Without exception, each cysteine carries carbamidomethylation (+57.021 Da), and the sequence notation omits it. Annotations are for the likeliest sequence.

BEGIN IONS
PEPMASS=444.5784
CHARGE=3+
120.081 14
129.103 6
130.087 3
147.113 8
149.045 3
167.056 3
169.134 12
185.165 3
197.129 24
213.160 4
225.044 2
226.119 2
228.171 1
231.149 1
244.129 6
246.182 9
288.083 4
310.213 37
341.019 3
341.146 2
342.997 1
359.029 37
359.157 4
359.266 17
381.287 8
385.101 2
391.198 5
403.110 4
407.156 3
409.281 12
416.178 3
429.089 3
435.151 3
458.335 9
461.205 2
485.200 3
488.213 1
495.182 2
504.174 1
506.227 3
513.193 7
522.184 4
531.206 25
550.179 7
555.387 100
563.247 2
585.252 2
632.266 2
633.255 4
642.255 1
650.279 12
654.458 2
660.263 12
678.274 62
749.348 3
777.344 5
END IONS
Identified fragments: 147.11: y1 +K, 246.18: y2 +V, 359.27: y3 +L, 458.34: y4 +V, 555.39: y5 +P, 654.46: y6 +V, 244.13: b2 +KD, 359.16: b3 +N[Deamidated], 416.18: b4 +G, 531.21: b5 +D, 678.27: b6 +F, 777.34: b7 +V, 129.10: y1-H2O, 130.09: y1-NH3, 228.17: y2-H2O, 226.12: b2-H2O, 341.15: b3-H2O, 513.19: b5-H2O, 660.26: b6-H2O, 650.28: a6, 749.35: a7, 169.13: VP-CO internal, 185.17: VL-CO internal, 197.13: VP internal, 213.16: VL internal, 288.08: DN[Deamidated]G internal, 310.21: PVL internal, 403.11: DN[Deamidated]GD internal, 409.28: VPVL internal, 435.15: N[Deamidated]GDF internal, 120.08: imm F
Proposed sequence: KDN[Deamidated]GDFVPVLVK
Conf.: 0.98
Modified residues: deamidation on N3 | Chemical formula: C61H98N14O19 | Precursor mass error: +0.1 ppm | Explained intensity: 80% | Bonds covered: 10 of 11 | Organism: Trichoplusia ni | Neutral mass: 1330.713 Da

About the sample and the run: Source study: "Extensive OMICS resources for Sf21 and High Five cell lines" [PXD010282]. The study covers Spodoptera frugiperda and Trichoplusia ni. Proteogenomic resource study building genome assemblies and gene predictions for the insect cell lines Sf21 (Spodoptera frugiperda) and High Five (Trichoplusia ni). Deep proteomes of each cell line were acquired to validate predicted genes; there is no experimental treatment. Recorded for this sample: strain: High Five; material: cells; extract: tryptic peptides, high pH reversed-phase prefractionated; method: MaxQuant Andromeda peak list, HCD FTMS. Digestion was done with trypsin. Multiply charged fragments may be listed at their singly charged m/z, since the data were charge-deconvoluted.